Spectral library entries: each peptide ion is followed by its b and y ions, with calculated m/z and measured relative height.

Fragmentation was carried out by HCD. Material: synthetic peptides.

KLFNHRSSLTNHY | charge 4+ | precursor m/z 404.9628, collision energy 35
mz=182.081 relInt=96 ann=y1
mz=242.186 relInt=9 ann=b2
mz=266.157 relInt=5 ann=b6+++
mz=267.619 relInt=5 ann=y4++
mz=319.140 relInt=100 ann=y2
mz=324.179 relInt=7 ann=b8+++
mz=372.184 relInt=9 ann=y9+++
mz=389.255 relInt=5 ann=b3
mz=433.183 relInt=32 ann=y3
mz=442.248 relInt=4 ann=b7++
mz=485.764 relInt=18 ann=b8++
mz=489.244 relInt=14 ann=y8++
mz=496.916 relInt=14 ann=y12+++
mz=534.231 relInt=45 ann=y4
mz=542.307 relInt=9 ann=b9++
mz=557.773 relInt=14 ann=y9++
mz=592.830 relInt=11 ann=b10++
mz=614.794 relInt=18 ann=y10++
mz=647.315 relInt=5 ann=y5
mz=649.852 relInt=9 ann=b11++
mz=688.329 relInt=11 ann=y11++

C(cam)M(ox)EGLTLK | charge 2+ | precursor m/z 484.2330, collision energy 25
mz=147.113 relInt=41 ann=y1
mz=260.197 relInt=23 ann=y2
mz=308.073 relInt=29 ann=b2
mz=361.245 relInt=31 ann=y3
mz=404.218 relInt=6 ann=y7++
mz=437.116 relInt=13 ann=b3
mz=474.329 relInt=5 ann=y4
mz=494.137 relInt=6 ann=b4
mz=531.350 relInt=39 ann=y5
mz=607.221 relInt=7 ann=b5
mz=660.393 relInt=100 ann=y6
mz=708.269 relInt=9 ann=b6
mz=807.428 relInt=20 ann=y7
mz=821.353 relInt=5 ann=b7

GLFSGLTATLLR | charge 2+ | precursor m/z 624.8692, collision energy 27
mz=171.113 relInt=23 ann=b2
mz=175.119 relInt=9 ann=y1
mz=288.203 relInt=8 ann=y2
mz=318.181 relInt=25 ann=b3
mz=401.287 relInt=8 ann=y3
mz=405.213 relInt=19 ann=b4
mz=462.235 relInt=7 ann=b5
mz=466.282 relInt=2 ann=y9++
mz=502.335 relInt=23 ann=y4
mz=539.816 relInt=23 ann=y10++
mz=573.372 relInt=41 ann=y5
mz=575.319 relInt=10 ann=b6
mz=596.358 relInt=2 ann=y11++
mz=674.420 relInt=100 ann=y6
mz=676.366 relInt=4 ann=b7
mz=747.404 relInt=2 ann=b8
mz=787.504 relInt=30 ann=y7
mz=844.525 relInt=82 ann=y8
mz=931.557 relInt=98 ann=y9
mz=1078.625 relInt=26 ann=y10

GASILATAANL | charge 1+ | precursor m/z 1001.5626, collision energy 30
mz=216.098 relInt=33 ann=b3
mz=246.145 relInt=35 ann=y2
mz=317.182 relInt=24 ann=y3
mz=329.182 relInt=100 ann=b4
mz=442.266 relInt=70 ann=b5
mz=489.267 relInt=57 ann=y5
mz=513.303 relInt=67 ann=b6
mz=614.351 relInt=26 ann=b7
mz=673.388 relInt=22 ann=y7
mz=685.388 relInt=48 ann=b8
mz=756.425 relInt=37 ann=b9

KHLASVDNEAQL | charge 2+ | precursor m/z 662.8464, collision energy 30
mz=132.102 relInt=9 ann=y1
mz=260.160 relInt=52 ann=y2
mz=266.161 relInt=17 ann=b2
mz=331.198 relInt=11 ann=y3
mz=376.208 relInt=3 ann=b7++
mz=379.245 relInt=27 ann=b3
mz=433.230 relInt=16 ann=b8++
mz=450.282 relInt=27 ann=b4
mz=460.240 relInt=3 ann=y4
mz=497.751 relInt=90 ann=b9++
mz=533.270 relInt=78 ann=b10++
mz=537.314 relInt=12 ann=b5
mz=574.283 relInt=3 ann=y5
mz=597.299 relInt=60 ann=b11++
mz=636.383 relInt=27 ann=b6
mz=751.410 relInt=24 ann=b7
mz=865.453 relInt=24 ann=b8
mz=994.495 relInt=53 ann=b9
mz=1065.532 relInt=100 ann=b10
mz=1193.591 relInt=8 ann=b11
mz=1196.591 relInt=1 ann=y11

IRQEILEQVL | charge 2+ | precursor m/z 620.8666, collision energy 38
mz=132.102 relInt=13 ann=y1
mz=231.170 relInt=15 ann=y2
mz=270.192 relInt=6 ann=b2
mz=320.692 relInt=5 ann=b5++
mz=377.235 relInt=4 ann=b6++
mz=398.251 relInt=3 ann=b3
mz=441.756 relInt=3 ann=b7++
mz=527.294 relInt=54 ann=b4
mz=640.378 relInt=73 ann=b5
mz=753.462 relInt=72 ann=b6
mz=882.504 relInt=100 ann=b7
mz=1010.563 relInt=79 ann=b8